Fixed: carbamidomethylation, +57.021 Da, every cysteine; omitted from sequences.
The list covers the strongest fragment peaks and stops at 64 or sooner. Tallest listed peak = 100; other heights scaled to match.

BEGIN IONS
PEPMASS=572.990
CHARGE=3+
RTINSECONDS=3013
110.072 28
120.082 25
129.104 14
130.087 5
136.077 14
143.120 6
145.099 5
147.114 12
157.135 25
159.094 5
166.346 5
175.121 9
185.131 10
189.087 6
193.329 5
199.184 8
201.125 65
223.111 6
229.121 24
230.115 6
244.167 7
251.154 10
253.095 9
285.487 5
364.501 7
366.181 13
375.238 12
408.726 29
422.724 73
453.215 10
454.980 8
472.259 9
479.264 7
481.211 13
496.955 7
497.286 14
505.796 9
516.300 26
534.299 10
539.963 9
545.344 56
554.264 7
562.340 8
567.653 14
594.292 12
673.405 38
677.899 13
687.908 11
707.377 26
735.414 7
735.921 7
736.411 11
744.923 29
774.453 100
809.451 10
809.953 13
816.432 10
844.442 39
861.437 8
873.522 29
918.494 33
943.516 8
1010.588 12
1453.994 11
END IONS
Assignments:
y1 +R 175.121
y3 +VT 375.238
y5 +GL 545.344
y6 +Q 673.405
y7 +T 774.453
y8 +V 873.522
y9 +H 1010.588
y9++ 505.796
y10++ +L 562.340
y13++ +DHI 744.923
y13+++ 496.955
y14++ +E 809.451
y14+++ 539.963
b2 +VE 229.121
b4 +DH 481.211
b5 +I 594.292
b6 +L 707.377
b7 +H 844.442
b7++ 422.724
b8 +V 943.516
b8++ 472.259
y9-NH3++ 497.286
y13-H2O++ 735.921
y13-NH3++ 736.411
a2 201.125
a4 453.215
TQ internal 230.115
HI internal 251.154
DH internal 253.095
DHI internal 366.181
DHIL internal 479.264
immonium H 110.072
y14++ isotope 809.953
ID: VEDHILHVTQGLVTR [0.99]
Chemical formula: C75H125N23O23
Monoisotopic mass: 1715.9319 Da
Explained intensity: 67%
Bonds covered: 11 of 14
Species: Homo sapiens
Precursor neutral mass: 1715.948 Da

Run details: The biological source of the sample is Homo sapiens. The experiment used HCD for fragmentation.